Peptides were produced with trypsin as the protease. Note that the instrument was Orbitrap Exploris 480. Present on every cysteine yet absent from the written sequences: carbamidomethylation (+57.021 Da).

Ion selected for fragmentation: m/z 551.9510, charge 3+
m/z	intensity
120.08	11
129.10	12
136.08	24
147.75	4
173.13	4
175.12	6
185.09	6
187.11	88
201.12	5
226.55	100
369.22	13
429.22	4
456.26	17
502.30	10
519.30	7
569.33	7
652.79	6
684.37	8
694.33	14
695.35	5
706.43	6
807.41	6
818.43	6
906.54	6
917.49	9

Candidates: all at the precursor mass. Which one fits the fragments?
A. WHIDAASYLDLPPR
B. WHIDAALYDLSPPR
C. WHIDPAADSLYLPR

Answer: B

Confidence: 99%
Ions assigned:
* 136.08 = imm. Y
* 175.12 = y1
* 369.22 = y3
* 456.26 = y4
* 569.33 = y5
* 684.37 = y6
* 694.33 = b6
* 807.41 = b7